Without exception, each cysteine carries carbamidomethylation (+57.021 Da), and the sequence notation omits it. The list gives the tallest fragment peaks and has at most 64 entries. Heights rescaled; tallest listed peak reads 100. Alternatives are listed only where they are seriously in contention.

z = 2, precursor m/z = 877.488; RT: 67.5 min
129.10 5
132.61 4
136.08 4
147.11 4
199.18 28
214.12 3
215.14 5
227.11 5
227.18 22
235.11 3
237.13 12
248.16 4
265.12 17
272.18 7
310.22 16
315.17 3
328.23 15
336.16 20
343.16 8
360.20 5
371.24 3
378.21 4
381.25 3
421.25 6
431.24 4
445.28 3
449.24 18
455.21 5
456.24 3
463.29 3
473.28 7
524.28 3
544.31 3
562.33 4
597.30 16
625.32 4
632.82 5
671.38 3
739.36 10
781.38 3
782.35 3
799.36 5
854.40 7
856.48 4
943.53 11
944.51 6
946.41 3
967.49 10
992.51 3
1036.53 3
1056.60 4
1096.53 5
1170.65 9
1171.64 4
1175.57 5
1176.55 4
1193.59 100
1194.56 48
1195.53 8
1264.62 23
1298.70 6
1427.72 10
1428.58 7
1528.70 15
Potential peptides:
* VNELQNLSSAEVVVPR - 85%
PTMs: none
Monoisotopic mass: 1752.9370 Da
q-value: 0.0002
Protein's organism: Homo sapiens
Neutral mass: 1752.961 Da
Residues whose order the peaks leave open: V1-N2, S9-V13, P15-R16
Labelled peaks: {"y2": 272.18, "y3": 371.24, "y8": 856.48, "y9": 943.53, "y10": 1056.60, "y11": 1170.65, "y12": 1298.70, "b2": 214.12, "b3": 343.16, "b9-H2O": 967.49, "a3": 315.17}

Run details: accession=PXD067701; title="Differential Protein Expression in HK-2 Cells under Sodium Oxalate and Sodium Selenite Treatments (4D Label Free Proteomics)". The sample analysed here came from Homo sapiens. Sample conditions: strain: HK-2; material: cells. Enzymatic digestion was performed using trypsin. Mass spectrometer: Q Exactive. Fragmentation method: HCD.